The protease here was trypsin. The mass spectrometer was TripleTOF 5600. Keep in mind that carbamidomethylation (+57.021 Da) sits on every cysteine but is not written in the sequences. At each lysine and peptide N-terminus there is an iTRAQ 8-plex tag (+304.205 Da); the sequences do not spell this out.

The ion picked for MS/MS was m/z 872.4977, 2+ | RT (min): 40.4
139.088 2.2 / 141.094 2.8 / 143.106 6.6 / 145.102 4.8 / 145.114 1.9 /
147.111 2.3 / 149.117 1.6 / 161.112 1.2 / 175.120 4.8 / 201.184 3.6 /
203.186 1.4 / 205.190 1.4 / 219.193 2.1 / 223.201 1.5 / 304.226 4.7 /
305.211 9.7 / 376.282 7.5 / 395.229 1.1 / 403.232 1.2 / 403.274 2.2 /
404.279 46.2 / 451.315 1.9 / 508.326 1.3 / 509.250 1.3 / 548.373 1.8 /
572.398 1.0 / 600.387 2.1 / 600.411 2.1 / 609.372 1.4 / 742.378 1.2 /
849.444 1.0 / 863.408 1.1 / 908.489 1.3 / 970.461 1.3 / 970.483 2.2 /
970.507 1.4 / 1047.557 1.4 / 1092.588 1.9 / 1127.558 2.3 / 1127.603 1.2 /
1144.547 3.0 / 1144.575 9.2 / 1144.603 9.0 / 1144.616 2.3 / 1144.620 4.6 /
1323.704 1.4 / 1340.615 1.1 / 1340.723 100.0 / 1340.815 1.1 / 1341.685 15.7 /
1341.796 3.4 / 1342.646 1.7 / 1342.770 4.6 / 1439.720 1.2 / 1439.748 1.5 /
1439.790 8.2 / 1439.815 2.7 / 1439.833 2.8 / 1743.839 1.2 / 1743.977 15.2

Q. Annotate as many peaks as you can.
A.
| m/z | ion |
|---|---|
| 175.120 | y1 |
| 403.232 | y3 |
| 849.444 | y7 |
| 1047.557 | y9 |
| 1144.603 | y10 |
| 1340.723 | y12 |
| 404.279 | b1 |
| 600.411 | b3 |
| 1341.796 | b10 |
| 1127.558 | y10-NH3 |
| 1323.704 | y12-NH3 |
| 376.282 | a1 |
| 572.398 | a3 |
| 395.229 | internal VPPT |

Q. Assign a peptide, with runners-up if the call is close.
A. VPVPPTVAFELDR (confidence 99%)

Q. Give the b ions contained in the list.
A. b1, b3 and b10.

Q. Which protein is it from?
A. Rho guanine nucleotide exchange factor 1 (ARHGEF1, A0ABI7ZHQ3), residues 154 to 166.

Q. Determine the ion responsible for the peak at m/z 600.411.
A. That peak, m/z 600.411, is b3: the first 3 residues (VPV), charge 1+.

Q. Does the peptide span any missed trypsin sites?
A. Missed sites: 0.